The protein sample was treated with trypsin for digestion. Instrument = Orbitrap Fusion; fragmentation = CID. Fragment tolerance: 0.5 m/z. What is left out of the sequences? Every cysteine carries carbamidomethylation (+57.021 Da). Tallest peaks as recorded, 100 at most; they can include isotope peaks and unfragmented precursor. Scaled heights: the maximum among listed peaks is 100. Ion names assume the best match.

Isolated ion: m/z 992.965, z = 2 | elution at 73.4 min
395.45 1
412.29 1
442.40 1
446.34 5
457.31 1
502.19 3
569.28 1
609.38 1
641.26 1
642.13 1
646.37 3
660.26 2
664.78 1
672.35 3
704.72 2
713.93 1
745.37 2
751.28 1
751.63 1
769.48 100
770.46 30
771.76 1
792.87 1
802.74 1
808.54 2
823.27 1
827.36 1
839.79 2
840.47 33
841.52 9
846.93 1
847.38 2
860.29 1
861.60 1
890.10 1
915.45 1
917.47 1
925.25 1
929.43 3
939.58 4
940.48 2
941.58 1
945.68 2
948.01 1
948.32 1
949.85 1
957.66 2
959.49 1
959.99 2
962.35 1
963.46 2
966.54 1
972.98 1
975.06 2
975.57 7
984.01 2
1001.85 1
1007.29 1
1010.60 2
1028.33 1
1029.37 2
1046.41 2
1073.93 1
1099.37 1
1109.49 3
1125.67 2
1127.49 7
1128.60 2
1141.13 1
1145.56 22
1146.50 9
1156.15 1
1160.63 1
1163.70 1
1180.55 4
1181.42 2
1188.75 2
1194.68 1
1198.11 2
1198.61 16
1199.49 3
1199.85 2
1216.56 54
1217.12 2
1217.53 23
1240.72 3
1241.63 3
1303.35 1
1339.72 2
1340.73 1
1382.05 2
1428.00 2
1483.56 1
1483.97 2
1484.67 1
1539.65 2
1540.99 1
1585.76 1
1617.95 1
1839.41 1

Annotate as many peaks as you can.
446.34 = y4, 672.35 = y6, 769.48 = y7, 840.47 = y8, 939.58 = y9, 1125.67 = y11, 1240.72 = y12, 1339.72 = y13, 1483.97 = y15, 502.19 = b5, 646.37 = b7, 975.57 = b10, 1145.56 = b12, 1216.56 = b13, 1539.65 = b16, 1127.49 = b12-H2O, 1198.61 = b13-H2O, 984.01 = prec-H2O++, 770.46 = y7 isotope, 841.52 = y8 isotope, 940.48 = y9 isotope, 1128.60 = b12-H2O isotope, 1146.50 = b12 isotope, 1199.49 = b13-H2O isotope, 1241.63 = y12 isotope, 1340.73 = y13 isotope

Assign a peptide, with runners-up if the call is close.
DADVTGSVDDAVAPPEAEVK
Confidence: near certain
Other candidates: nothing close